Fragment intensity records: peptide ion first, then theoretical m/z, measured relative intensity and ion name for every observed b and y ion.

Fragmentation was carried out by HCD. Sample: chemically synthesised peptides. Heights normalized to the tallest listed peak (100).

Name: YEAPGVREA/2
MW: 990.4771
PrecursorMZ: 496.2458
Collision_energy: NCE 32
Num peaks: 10
293.113 66 b2
314.674 42 y6^2
350.193 5 y7^2
364.150 8 b3
375.199 3 y3
474.267 2 y4
531.289 18 y5
628.341 100 y6
699.378 72 y7
828.421 15 y8

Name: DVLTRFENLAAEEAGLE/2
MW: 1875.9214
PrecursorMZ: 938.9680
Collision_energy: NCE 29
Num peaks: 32
148.060 45 y1
215.103 12 b2
261.145 53 y2
318.166 23 y3
328.187 6 b3
389.203 38 y4
429.234 3 b4
488.248 6 b8^2
518.246 18 y5
544.790 32 b9^2
580.309 61 b10^2
585.336 14 b5
615.828 64 b11^2
647.288 13 y6
680.349 65 b12^2
718.325 10 y7
732.404 9 b6
744.870 50 b13^2
780.389 16 b14^2
789.362 7 y8
808.899 22 b15^2
861.446 29 b7
865.441 2 b16^2
902.447 2 y9
975.489 29 b8
1088.573 70 b9
1159.611 100 b10
1230.648 72 b11
1359.690 33 b12
1488.733 9 b13
1559.770 3 b14
1616.792 2 b15

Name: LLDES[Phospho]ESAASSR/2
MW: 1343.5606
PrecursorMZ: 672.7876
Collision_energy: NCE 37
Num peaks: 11
175.119 66 y1
227.175 37 b2
262.151 18 y2
342.202 30 b3
349.183 39 y3
420.220 53 y4
491.257 57 y5
578.289 100 y6
707.332 42 y7
874.330 11 y8
1118.400 13 y10

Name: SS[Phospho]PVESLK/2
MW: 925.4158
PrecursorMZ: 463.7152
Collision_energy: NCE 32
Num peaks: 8
147.113 44 y1
255.038 23 b2
260.197 11 y2
336.700 39 y6^2
347.229 34 y3
476.271 64 y4
575.340 100 y5
672.393 63 y6

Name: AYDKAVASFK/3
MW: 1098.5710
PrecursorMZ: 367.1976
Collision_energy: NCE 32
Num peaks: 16
147.113 98 y1
235.108 17 b2
294.181 71 y2
350.135 6 b3
375.729 18 y7^2
381.213 76 y3
433.243 11 y8^2
452.250 93 y4
478.230 26 b4
514.774 5 y9^2
549.267 28 b5
551.319 51 y5
622.356 100 y6
648.335 5 b6
750.451 14 y7
865.478 14 y8

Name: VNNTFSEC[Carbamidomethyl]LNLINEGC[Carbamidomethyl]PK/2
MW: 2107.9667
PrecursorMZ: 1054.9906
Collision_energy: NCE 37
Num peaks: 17
147.113 15 y1
214.119 64 b2
244.166 100 y2
328.162 19 b3
404.196 20 y3
429.209 9 b4
461.218 48 y4
590.260 33 y5
704.303 80 y6
817.387 34 y7
930.471 17 y8
1044.514 24 y9
1157.598 15 y10
1317.629 13 y11
1446.672 6 y12
1533.704 12 y13
1680.772 4 y14

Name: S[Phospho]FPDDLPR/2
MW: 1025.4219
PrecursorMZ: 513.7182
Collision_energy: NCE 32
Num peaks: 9
175.119 5 y1
272.172 9 y2
356.685 100 y6^2
385.256 17 y3
430.219 4 y7^2
500.283 22 y4
615.310 35 y5
712.362 82 y6
859.431 3 y7